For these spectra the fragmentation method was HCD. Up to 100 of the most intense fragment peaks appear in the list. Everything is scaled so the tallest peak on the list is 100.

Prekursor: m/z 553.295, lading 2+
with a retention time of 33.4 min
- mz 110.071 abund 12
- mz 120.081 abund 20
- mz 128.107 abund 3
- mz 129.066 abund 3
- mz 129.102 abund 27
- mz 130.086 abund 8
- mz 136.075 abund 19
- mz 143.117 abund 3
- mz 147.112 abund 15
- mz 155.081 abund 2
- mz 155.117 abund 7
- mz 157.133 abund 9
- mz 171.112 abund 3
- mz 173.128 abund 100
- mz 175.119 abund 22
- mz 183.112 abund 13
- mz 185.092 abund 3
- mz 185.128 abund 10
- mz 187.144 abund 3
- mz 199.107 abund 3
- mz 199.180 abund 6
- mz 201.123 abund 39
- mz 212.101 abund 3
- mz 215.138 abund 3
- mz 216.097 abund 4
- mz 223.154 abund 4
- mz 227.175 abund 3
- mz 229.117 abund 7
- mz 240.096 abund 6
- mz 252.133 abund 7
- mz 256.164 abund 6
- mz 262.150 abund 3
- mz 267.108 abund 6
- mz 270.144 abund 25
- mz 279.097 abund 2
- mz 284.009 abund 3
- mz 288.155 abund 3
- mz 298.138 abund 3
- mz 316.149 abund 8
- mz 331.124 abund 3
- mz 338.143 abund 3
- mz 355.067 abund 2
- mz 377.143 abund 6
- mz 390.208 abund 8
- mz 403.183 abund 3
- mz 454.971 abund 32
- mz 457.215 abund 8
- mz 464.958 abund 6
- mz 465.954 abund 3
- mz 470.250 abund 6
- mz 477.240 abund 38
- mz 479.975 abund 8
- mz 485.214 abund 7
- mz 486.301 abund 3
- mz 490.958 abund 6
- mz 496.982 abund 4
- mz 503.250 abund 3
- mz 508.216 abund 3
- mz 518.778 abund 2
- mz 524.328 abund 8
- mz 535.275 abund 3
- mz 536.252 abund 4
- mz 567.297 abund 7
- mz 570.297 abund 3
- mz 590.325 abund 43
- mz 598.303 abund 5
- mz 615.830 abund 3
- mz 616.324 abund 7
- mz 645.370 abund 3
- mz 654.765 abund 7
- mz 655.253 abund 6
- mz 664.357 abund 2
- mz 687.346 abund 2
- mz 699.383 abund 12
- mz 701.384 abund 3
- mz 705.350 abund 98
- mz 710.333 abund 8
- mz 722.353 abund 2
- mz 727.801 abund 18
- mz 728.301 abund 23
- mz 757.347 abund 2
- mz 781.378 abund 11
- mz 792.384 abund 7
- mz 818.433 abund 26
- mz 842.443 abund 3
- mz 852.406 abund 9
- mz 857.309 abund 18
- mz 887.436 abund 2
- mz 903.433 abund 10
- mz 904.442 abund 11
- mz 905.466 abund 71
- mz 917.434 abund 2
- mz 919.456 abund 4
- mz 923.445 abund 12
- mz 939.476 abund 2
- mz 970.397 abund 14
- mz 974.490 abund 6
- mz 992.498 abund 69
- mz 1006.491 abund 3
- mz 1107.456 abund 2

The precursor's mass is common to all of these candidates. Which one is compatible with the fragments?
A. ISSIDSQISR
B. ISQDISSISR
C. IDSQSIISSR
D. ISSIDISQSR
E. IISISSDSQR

Answer: D (ISSIDISQSR). Matched b and y fragment ions: 9 for A, 5 for B, 5 for C, 11 for D and 5 for E.

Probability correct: 99%
Ions assigned:
y1: 175.119
y2: 262.150
y3: 390.208
y4: 477.240
y5: 590.325
y6: 705.350
y7: 818.433
y8: 905.466
y9: 992.498
b2: 201.123
b3: 288.155
y6-18: 687.346
y9-18: 974.490
b2-18: 183.112
b3-18: 270.144
a2: 173.128
internal-SQ: 216.097
internal-ID: 229.117
internal-SID-18: 298.138
internal-SID: 316.149
internal-SSID: 403.183